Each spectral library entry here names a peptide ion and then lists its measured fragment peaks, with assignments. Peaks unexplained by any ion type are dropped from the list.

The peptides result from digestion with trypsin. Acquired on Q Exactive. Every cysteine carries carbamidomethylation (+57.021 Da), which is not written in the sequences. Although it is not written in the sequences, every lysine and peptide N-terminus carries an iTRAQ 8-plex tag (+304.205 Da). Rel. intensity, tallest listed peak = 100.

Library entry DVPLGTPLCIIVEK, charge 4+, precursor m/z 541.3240
102.056 (rel. 5)(immonium E) 133.043 (rel. 25)(immonium C(cam)) 183.150 (rel. 24)(PL-CO internal) 211.145 (rel. 12)(PL internal) 246.128 (rel. 9)(LC-CO internal) 268.164 (rel. 5)(PLG internal)
274.122 (rel. 7)(LC internal) 305.210 (rel. 10)(cleaved tag) 369.214 (rel. 3)(PLGT internal) 371.175 (rel. 20)(PLC internal) 420.237 (rel. 100)(b1) 451.316 (rel. 46)(y1)
491.310 (rel. 9)(a2) 519.305 (rel. 84)(b2) 562.348 (rel. 11)(y2-H2O) 580.359 (rel. 35)(y2) 679.426 (rel. 27)(y3) 729.444 (rel. 9)(b4)
786.463 (rel. 9)(b5) 792.510 (rel. 11)(y4) 869.502 (rel. 11)(b6-H2O) 887.518 (rel. 13)(b6)
Confidence in the match: confident

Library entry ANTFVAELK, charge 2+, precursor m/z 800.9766
305.208 (rel. 37)(cleaved tag) 348.250 (rel. 7)(a1) 376.245 (rel. 100)(b1) 451.313 (rel. 88)(y1) 490.288 (rel. 59)(b2) 564.397 (rel. 34)(y2)
573.325 (rel. 9)(b3-H2O) 591.337 (rel. 45)(b3) 710.405 (rel. 28)(a4) 720.391 (rel. 24)(b4-H2O) 738.400 (rel. 78)(b4) 764.477 (rel. 41)(y4)
791.977 (rel. 8)(precursor-H2O(2+)) 792.457 (rel. 9)(precursor-NH3(2+)) 809.478 (rel. 22)(a5) 837.472 (rel. 75)(b5) 863.545 (rel. 10)(y5) 908.504 (rel. 34)(b6)
1037.553 (rel. 60)(b7) 1150.616 (rel. 11)(b8) 1225.687 (rel. 10)(y8)
Confidence in the match: confident

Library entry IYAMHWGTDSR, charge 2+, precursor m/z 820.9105
104.053 (rel. 3)(immonium M) 110.072 (rel. 28)(immonium H) 136.075 (rel. 9)(immonium Y) 158.092 (rel. 7)(y1-NH3) 159.091 (rel. 4)(immonium W) 175.119 (rel. 19)(y1)
244.140 (rel. 2)(y2-H2O) 262.150 (rel. 100)(y2) 269.105 (rel. 2)(MH internal) 305.208 (rel. 18)(cleaved tag) 324.145 (rel. 3)(HW internal) 340.142 (rel. 4)(AMH internal)
390.297 (rel. 16)(a1) 418.291 (rel. 47)(b1) 535.243 (rel. 10)(y5) 581.355 (rel. 15)(b2) 652.392 (rel. 17)(b3) 704.294 (rel. 3)(y6-NH3)
721.322 (rel. 14)(y6) 783.428 (rel. 12)(b4) 858.384 (rel. 10)(y7) 989.420 (rel. 9)(y8) 1060.441 (rel. 7)(y9) 1223.528 (rel. 38)(y10)
1379.639 (rel. 4)(b9)
Confidence in the match: confident

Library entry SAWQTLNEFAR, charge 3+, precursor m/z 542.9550
101.071 (rel. 17)(immonium Q) 158.092 (rel. 4)(y1-NH3) 159.091 (rel. 100)(immonium W) 175.118 (rel. 23)(y1) 187.143 (rel. 7)(TL-CO internal) 215.139 (rel. 4)(TL internal)
226.081 (rel. 3)(NE-H2O internal) 228.135 (rel. 3)(LN internal) 229.129 (rel. 4)(y2-NH3) 244.092 (rel. 12)(NE internal) 305.208 (rel. 10)(cleaved tag) 392.240 (rel. 30)(b1)
393.224 (rel. 12)(y3) 435.282 (rel. 12)(a2) 445.266 (rel. 16)(b2-H2O) 463.278 (rel. 55)(b2) 522.265 (rel. 4)(y4) 619.279 (rel. 4)(y5-NH3)
621.360 (rel. 8)(a3) 636.309 (rel. 33)(y5) 649.353 (rel. 13)(b3) 749.389 (rel. 28)(y6) 777.414 (rel. 3)(b4) 850.435 (rel. 20)(y7)
860.442 (rel. 4)(b5-H2O) 961.479 (rel. 4)(y8-NH3) 978.490 (rel. 4)(y8)
Confidence in the match: confident

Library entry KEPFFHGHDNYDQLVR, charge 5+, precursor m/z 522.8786
101.071 (rel. 9)(immonium Q) 102.055 (rel. 8)(immonium E) 110.071 (rel. 88)(immonium H) 136.076 (rel. 100)(immonium Y) 158.092 (rel. 8)(y1-NH3) 175.119 (rel. 64)(y1)
195.087 (rel. 26)(HG internal) 257.161 (rel. 8)(y2-NH3) 274.186 (rel. 44)(y2) 285.134 (rel. 6)(FH internal) 305.210 (rel. 21)(cleaved tag) 369.257 (rel. 57)(b1(2+))
387.270 (rel. 32)(y3) 433.778 (rel. 89)(b2(2+)) 498.305 (rel. 49)(y4-NH3) 515.328 (rel. 51)(y4) 555.839 (rel. 21)(b4(2+)) 568.637 (rel. 19)(b9(3+))
606.654 (rel. 22)(b10(3+)) 629.370 (rel. 17)(b5(2+)) 630.357 (rel. 27)(y5) 697.902 (rel. 7)(b6(2+)) 793.408 (rel. 5)(y6)
Confidence in the match: confident

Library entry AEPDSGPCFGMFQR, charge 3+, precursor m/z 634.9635
101.071 (rel. 11)(immonium Q) 102.055 (rel. 4)(immonium E) 104.053 (rel. 5)(immonium M) 112.087 (rel. 4)(immonium R-NH3) 127.086 (rel. 9)(GP-CO internal) 133.043 (rel. 9)(immonium C(cam))
155.082 (rel. 9)(GP internal) 158.092 (rel. 4)(y1-NH3) 175.119 (rel. 44)(y1) 185.091 (rel. 4)(PD-CO internal) 213.087 (rel. 17)(PD internal) 230.096 (rel. 16)(PC-CO internal)
258.091 (rel. 20)(PC internal) 276.135 (rel. 11)(FQ internal) 286.151 (rel. 10)(y2-NH3) 305.211 (rel. 17)(cleaved tag) 315.113 (rel. 5)(GPC internal) 365.129 (rel. 8)(CFG internal)
376.246 (rel. 61)(b1) 433.217 (rel. 9)(y3-NH3) 450.245 (rel. 15)(y3) 477.295 (rel. 19)(a2) 505.288 (rel. 100)(b2) 521.732 (rel. 4)(y8(2+))
581.283 (rel. 13)(y4) 638.307 (rel. 60)(y5) 717.368 (rel. 21)(b4) 785.378 (rel. 57)(y6) 804.398 (rel. 13)(b5) 843.408 (rel. 17)(b6-H2O)
861.417 (rel. 22)(b6) 945.408 (rel. 26)(y7) 1042.451 (rel. 19)(y8)
Confidence in the match: confident